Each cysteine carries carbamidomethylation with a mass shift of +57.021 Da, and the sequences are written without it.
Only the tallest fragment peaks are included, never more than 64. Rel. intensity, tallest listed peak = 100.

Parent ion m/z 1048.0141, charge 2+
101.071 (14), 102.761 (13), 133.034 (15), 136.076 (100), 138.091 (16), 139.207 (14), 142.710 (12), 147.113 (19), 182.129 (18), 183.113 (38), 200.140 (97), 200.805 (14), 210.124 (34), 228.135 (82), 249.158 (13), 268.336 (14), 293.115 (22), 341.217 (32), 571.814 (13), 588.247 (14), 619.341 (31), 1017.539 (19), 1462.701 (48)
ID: QVIYEGDDGTGEVLGTNSIK
How sure: 0.90
PTMs: none
Formula: C89H143N23O35
Calculated monoisotopic mass: 2094.0117 Da
Share of listed intensity explained: 69%
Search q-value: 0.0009
Protein: Hypothetical membrane associated protein (H16_B2395, Q0JYJ7)
Measured neutral mass: 2094.014 Da
Order not fixed by the main ion series: Q1-V2, Y4-E5, G6-L14, G15-I19
What each peak is:
101.071 14 a1
102.761 13 none
133.034 15 none
136.076 100 Imm-Y
138.091 16 none
139.207 14 none
142.710 12 none
147.113 19 y1
182.129 18 none
183.113 38 none
200.140 97 a2
200.805 14 none
210.124 34 b2-H2O
228.135 82 b2
249.158 13 none
268.336 14 none
293.115 22 int. YE
341.217 32 b3
571.814 13 none
588.247 14 none
619.341 31 y6
1017.539 19 none
1462.701 48 y15

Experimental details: Sample: Cupriavidus necator H16. Sample details: strain: Re2058/pCB113 (derived from H16); material: promoter pull-down eluate from crude protein extract; medium: mineral salts medium with canola oil and urea; treatment: promoter DNA pull-down. Proteins were proteolysed with trypsin. Data were collected on Q Exactive HF. Multiply charged fragments may be listed at their singly charged m/z, since the data were charge-deconvoluted.